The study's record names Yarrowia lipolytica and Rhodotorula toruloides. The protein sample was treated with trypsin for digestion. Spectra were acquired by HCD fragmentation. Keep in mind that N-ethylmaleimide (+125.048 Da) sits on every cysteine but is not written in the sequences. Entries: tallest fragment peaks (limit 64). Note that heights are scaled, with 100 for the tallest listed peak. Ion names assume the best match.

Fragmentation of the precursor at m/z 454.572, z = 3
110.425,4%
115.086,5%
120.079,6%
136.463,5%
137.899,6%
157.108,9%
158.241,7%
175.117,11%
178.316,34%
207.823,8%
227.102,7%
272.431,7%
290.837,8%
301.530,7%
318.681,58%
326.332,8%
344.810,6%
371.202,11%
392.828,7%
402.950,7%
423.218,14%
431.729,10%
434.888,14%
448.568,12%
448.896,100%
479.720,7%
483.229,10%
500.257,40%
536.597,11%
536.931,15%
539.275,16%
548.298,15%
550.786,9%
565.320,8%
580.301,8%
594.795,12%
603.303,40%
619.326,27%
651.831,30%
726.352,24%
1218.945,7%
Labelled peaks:
mz,ion
175.12,y1
565.32,y4
318.68,y5^2
431.73,y7^2
539.28,y9^2
603.30,y10^2
500.26,b4
726.35,b6
550.79,b9^2
157.11,y1-H2O
548.30,y4-NH3
619.33,y5-NH3
423.22,y7-NH3^2
594.80,y10-NH3^2
483.23,b4-NH3
448.57,precursor-H2O^3
448.90,precursor-NH3^3
227.10,int PE
120.08,imm. F
Hits:
1. RQTNPEAFRSR	almost certain, 99%
Intensity explained: 66%; Bond coverage: 7 of 10; Neutral mass: 1360.694 Da; Stretches of unproven order: T3-N4, P5-E6, F8-R9